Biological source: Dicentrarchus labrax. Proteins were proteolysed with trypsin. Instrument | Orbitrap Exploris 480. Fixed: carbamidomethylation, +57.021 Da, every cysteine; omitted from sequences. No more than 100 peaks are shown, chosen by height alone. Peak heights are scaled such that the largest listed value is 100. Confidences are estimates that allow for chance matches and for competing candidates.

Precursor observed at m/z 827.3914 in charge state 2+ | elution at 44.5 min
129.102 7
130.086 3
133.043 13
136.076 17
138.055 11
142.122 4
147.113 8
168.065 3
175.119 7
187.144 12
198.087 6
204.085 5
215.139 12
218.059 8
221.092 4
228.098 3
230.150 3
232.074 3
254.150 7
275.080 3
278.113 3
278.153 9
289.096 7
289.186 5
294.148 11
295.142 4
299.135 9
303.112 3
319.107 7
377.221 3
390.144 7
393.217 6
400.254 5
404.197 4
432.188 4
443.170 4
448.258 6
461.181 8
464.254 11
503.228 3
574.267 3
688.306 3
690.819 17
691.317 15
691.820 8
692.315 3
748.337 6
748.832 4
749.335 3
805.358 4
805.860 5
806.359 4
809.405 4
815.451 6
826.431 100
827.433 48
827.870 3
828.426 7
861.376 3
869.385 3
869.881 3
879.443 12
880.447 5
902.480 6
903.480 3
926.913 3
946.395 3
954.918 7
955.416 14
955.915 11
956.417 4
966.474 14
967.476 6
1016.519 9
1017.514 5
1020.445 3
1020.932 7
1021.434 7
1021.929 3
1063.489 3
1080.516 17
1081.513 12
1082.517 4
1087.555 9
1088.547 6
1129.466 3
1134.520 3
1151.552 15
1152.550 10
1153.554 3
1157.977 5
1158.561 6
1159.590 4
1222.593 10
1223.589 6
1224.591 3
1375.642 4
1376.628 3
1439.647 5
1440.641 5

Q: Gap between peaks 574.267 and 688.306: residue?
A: The peaks are 114.039 apart, matching asparagine (N) with residue mass 114.043.

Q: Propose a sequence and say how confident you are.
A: ITGCAANSGMNIAVM(+15.99)K
Confidence: 85%
Also possible: ITGCAANSGM(+15.99)NIAVMK [10%]

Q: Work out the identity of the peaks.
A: y1-H2O at 129.102, y1-NH3 at 130.086, C(cam) immonium at 133.043, y1 at 147.113, a2 at 187.144, b2 at 215.139, y2-CH4SO at 230.150, b3-H2O at 254.150, internal GCA at 289.096, y2 at 294.148, internal CAA at 303.112, internal TGC at 319.107, internal TGCA at 390.144, y3 at 393.217, y4-CH4SO at 400.254, a4 at 404.197, b4 at 432.188, y4 at 464.254, b5 at 503.228, b6 at 574.267, b7 at 688.306, y8 at 879.443, y8 M+1 at 880.447, y9-CH4SO at 902.480, y9-CH4SO M+1 at 903.480, y9 at 966.474, y9 M+1 at 967.476, y10-CH4SO at 1016.519, y10-CH4SO M+1 at 1017.514, y10-NH3 at 1063.489, y10 at 1080.516, y10 M+1 at 1081.513, y10 M+2 at 1082.517, y11-CH4SO at 1087.555, y11-NH3 at 1134.520, y11 at 1151.552, y11 M+1 at 1152.550, y11 M+2 at 1153.554, y12 at 1222.593, y12 M+1 at 1223.589, y12 M+2 at 1224.591, y14-CH4SO at 1375.642, y14 at 1439.647, y14 M+1 at 1440.641

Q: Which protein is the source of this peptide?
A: C1q domain-containing protein (LOC127368403, A0A8C4E9R9), residues 108 to 123.

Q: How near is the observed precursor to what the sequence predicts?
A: The mass error is -0.1 ppm, as the calculated m/z is 827.3915.

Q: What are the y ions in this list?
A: y1, y2, y3, y4, y8, y9, y10, y11, y12 and y14.

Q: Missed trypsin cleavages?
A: Missed sites: 0.